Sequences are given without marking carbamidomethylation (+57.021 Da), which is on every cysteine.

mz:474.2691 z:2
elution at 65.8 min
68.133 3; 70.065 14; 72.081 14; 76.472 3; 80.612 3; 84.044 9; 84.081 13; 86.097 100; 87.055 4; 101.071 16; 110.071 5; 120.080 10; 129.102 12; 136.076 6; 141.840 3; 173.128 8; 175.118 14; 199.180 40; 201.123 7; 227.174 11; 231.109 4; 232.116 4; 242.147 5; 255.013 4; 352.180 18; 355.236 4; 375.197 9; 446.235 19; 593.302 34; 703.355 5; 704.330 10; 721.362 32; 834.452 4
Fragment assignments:
* 84.044 = imm(E-H2O)
* 86.097 = imm(L/I)
* 101.071 = imm(Q)
* 120.080 = imm(F)
* 175.118 = y1
* 199.180 = a2
* 227.174 = b2
* 242.147 = internal-LQ
* 352.180 = y6-H2O++
* 355.236 = b3
* 375.197 = y3
* 446.235 = y4
* 593.302 = y5
* 703.355 = y6-H2O
* 704.330 = y6-NH3
* 721.362 = y6
* 834.452 = y7
Matches: {"LLQFAAER": 0.99}
Molecular formula: C43H70N12O12
Calculated monoisotopic mass: 946.5236 Da
Precursor error: +0.0 ppm
Share of listed intensity explained: 76%
Protein match: Endoribonuclease YbeY (ybeY, A0ABM5LZI7)
Protein positions: 25-32
Protein's organism: Bacillus atrophaeus
Neutral mass: 946.524 Da
Order taken from the database: A6-E7

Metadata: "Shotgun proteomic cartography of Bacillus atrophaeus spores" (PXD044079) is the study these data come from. The biological material was derived from Bacillus atrophaeus ATCC 9372. Sample details: strain: ATCC 9372; material: spores; extract: SDS-PAGE single band, trypsin digest. Digestion was done with trypsin. The instrument in this experiment was Q Exactive HF.